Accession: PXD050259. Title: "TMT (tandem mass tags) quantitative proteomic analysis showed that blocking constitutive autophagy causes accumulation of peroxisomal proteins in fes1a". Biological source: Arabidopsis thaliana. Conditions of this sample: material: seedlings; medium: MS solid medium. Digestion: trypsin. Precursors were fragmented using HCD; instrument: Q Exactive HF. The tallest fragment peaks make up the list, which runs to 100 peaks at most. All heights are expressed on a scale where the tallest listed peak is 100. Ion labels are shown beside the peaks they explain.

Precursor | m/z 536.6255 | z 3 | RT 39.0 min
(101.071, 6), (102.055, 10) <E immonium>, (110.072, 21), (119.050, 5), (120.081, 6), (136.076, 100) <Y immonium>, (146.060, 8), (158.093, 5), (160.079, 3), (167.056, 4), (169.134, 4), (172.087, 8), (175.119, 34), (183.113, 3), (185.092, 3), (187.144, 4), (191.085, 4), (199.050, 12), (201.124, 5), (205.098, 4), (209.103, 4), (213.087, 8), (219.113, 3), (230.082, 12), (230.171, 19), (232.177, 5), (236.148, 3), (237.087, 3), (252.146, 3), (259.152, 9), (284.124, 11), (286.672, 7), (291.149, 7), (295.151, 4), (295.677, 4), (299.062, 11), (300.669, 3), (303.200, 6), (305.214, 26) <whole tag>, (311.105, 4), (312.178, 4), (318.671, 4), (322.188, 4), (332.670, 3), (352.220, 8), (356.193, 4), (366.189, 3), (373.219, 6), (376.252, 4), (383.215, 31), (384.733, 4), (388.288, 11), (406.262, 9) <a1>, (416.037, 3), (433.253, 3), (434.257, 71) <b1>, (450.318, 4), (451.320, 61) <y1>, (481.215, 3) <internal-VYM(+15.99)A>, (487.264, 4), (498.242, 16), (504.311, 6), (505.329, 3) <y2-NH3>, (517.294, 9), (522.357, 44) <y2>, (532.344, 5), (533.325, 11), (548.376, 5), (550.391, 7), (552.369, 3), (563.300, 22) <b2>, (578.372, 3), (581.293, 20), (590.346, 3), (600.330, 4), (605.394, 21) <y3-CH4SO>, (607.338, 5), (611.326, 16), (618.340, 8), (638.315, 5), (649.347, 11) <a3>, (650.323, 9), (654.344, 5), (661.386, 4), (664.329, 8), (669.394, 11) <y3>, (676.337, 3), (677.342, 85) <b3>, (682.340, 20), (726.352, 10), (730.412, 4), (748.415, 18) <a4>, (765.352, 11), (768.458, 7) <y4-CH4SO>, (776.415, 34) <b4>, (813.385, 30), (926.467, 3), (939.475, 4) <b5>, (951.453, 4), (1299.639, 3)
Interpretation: (+304.21)-EENVYM(+15.99)AK(+304.21)
Confidence: almost certain
Elemental formula: C58[13C]14H116N12[15N]4O22S; Theoretical neutral mass: 1606.8522 Da; Share of listed intensity explained: 47%; Neutral mass: 1606.855 Da; Stretches of unproven order: none